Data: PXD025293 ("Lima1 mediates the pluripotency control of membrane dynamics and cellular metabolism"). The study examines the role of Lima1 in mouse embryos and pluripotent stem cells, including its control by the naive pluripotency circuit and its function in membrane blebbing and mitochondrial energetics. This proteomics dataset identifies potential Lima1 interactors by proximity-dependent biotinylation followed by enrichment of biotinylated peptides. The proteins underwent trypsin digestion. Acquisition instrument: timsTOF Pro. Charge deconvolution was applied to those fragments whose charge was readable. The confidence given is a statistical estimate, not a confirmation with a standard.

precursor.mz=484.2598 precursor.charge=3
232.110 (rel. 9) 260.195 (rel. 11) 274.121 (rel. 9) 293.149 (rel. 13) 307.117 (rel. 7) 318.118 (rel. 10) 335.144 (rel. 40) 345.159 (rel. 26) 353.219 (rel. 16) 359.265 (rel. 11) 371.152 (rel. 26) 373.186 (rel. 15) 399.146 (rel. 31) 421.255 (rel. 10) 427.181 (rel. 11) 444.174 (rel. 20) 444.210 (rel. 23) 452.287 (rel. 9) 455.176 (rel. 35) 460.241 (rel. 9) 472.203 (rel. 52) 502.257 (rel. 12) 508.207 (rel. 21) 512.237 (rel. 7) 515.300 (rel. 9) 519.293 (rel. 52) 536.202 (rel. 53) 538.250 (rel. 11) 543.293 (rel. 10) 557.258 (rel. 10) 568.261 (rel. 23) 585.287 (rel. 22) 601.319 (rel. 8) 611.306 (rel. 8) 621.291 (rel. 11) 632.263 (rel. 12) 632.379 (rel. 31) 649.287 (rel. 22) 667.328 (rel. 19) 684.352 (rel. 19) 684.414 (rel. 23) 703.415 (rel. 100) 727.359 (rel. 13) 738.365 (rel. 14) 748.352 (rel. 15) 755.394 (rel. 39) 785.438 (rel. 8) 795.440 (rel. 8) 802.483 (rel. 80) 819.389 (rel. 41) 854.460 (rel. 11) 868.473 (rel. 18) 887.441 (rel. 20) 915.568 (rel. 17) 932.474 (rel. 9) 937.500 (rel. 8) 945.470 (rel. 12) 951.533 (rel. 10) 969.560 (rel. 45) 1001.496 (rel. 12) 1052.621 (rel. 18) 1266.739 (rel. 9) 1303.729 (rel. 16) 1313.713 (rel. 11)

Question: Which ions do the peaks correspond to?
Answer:
- y6, 703.42
- y7, 802.48
- b5, 536.20
- b5-CH4SO, 472.20
- y4, 519.29
- b8, 819.39
- b4-CH4SO, 335.14
- b8-CH4SO, 755.39
- b4, 399.15
- y5, 632.38
- int. ALC[+57.0215], 345.16
- a4, 371.15
- b6, 649.29
- b6-CH4SO, 585.29
- a5, 508.21
- b7-CH4SO, 684.35
- y9, 1052.62
- b9-CH4SO, 868.47
- y8, 915.57
- y12, 1303.73
- b7, 748.35
- y2, 260.20
- a6, 621.29
- y3, 359.27
- int. HIVA, 421.26
- b9, 932.47

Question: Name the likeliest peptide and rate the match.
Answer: M[+15.9949]GGHHIVALC[+57.0215]VLK
Probability correct: 99%

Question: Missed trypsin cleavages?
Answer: Missed sites: 0.

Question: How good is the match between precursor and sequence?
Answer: A theoretical m/z of 484.2601 puts the error at -0.6 ppm.